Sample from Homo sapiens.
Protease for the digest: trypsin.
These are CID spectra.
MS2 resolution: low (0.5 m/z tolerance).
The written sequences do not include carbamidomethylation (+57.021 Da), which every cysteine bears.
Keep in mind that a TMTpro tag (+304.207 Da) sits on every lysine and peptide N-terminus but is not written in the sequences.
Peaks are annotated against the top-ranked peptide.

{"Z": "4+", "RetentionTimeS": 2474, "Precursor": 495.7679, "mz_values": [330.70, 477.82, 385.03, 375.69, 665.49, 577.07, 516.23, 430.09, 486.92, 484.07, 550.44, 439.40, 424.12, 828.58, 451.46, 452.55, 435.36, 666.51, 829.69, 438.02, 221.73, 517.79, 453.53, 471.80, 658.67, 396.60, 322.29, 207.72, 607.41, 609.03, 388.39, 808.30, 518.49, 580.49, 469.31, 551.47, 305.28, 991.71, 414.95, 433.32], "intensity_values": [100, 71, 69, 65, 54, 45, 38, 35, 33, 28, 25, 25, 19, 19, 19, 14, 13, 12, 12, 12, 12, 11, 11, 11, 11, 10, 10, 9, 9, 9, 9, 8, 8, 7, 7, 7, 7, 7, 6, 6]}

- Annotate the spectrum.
  322.29 y2; 435.36 y3; 550.44 y4; 665.49 y5; 828.58 y6; 414.95 y6^2; 991.71 y7; 221.73 b1^2; 438.02 b2^2; 577.07 b4^2; 658.67 b5^2; 439.40 b5^3; 477.82 b6^3; 516.23 b7^3; 305.28 y2-NH3; 551.47 y4 13C; 666.51 y5 13C; 829.69 y6 13C

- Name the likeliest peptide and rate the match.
  HKDYYDDLFR
Reliability: 99%
Alternatives: none

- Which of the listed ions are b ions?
  b1, b2, b4, b5, b6 and b7.

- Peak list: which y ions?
  y2, y3, y4, y5, y6 and y7.